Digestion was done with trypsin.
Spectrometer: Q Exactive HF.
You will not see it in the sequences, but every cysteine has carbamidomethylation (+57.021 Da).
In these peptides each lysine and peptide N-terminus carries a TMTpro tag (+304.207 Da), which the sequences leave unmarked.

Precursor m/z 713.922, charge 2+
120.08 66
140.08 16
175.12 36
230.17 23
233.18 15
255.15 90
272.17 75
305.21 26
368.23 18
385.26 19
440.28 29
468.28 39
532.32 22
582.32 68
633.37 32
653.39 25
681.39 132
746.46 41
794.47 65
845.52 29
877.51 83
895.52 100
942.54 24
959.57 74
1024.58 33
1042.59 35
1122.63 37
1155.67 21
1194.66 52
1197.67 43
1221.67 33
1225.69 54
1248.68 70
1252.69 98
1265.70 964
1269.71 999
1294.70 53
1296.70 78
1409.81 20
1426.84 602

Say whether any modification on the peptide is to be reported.
Nope.

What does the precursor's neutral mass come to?
Multiplying (m/z − 1.00728) by 2 gives a neutral mass of 1425.829 Da.

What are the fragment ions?
175.12 -> y1; 272.17 -> y2; 385.26 -> y3; 532.32 -> y4; 633.37 -> y5; 746.46 -> y6; 845.52 -> y7; 959.57 -> y8; 468.28 -> b1; 582.32 -> b2; 681.39 -> b3; 794.47 -> b4; 895.52 -> b5; 1042.59 -> b6; 1155.67 -> b7; 255.15 -> y2-NH3; 368.23 -> y3-NH3; 942.54 -> y8-NH3; 877.51 -> b5-H2O; 1024.58 -> b6-H2O; 440.28 -> a1; 653.39 -> a3; 1426.84 -> precursor; 120.08 -> F immonium; 305.21 -> tag ion

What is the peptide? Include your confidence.
YNVITFLPR, secure, 99%

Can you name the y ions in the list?
y1, y2, y3, y4, y5, y6, y7 and y8.

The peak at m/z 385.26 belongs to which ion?
The signal at m/z 385.26 is annotated y3: the last 3 residues (LPR), charge 1+.

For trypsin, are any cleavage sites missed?
None present.